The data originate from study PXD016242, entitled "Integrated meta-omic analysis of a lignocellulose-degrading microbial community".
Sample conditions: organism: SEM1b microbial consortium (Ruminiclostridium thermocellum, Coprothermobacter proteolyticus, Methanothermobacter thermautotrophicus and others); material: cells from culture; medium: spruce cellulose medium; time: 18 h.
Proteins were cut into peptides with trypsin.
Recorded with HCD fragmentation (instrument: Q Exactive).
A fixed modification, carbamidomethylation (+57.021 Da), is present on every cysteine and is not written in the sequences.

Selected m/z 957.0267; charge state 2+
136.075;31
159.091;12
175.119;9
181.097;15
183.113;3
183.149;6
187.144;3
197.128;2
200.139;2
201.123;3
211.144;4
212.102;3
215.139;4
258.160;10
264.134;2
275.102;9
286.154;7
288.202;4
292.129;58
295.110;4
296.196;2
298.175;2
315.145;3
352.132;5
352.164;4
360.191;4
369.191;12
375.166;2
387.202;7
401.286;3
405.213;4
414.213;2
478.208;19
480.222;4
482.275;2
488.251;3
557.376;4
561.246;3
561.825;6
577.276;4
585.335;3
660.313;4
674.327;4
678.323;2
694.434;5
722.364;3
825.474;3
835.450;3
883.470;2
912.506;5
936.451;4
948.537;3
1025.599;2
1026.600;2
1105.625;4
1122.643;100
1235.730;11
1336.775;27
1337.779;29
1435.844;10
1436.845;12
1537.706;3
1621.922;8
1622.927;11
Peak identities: y1 (175.119) | y2 (288.202) | y3 (401.286) | y5 (557.376) | y6 (694.434) | y7 (825.474) | y8 (912.506) | y9 (1025.599) | y10 (1122.643) | y10²⁺ (561.825) | y11 (1235.730) | y12 (1336.775) | y13 (1435.844) | y14 (1621.922) | b2 (292.129) | b3 (478.208) | b4 (577.276) | b5 (678.323) | y10-NH3 (1105.625) | b2-NH3 (275.102) | b5-H2O (660.313) | a2 (264.134) | int(VT-H2O) (183.113) | int(IP-CO) (183.149) | int(TI-CO) (187.144) | int(TI-H2O) (197.128) | int(VT) (201.123) | int(IP) (211.144) | int(TI) (215.139) | int(WV-CO) (258.160) | int(WV) (286.154) | int(PLS) (298.175) | int(QW) (315.145) | int(WVT-H2O) (369.191) | int(WVT) (387.202) | int(QWV) (414.213) | Y immonium (136.075) | W immonium (159.091) | y9 M+1 (1026.600) | y12 M+1 (1337.779) | y13 M+1 (1436.845) | y14 M+1 (1622.927)
Proposed sequence: YQWVTIPLSMHGVIIR - 99%
Chemical formula: C90H141N23O21S
Calculated mass: 1912.0393 Da
Precursor error: -0.2 ppm
Share of listed intensity explained: 85%
Bond coverage: 13 of 15
Protein: M18 family aminopeptidase (Cthe_0726, A3DDD2)
Location: 170-185
Observed mass: 1912.039 Da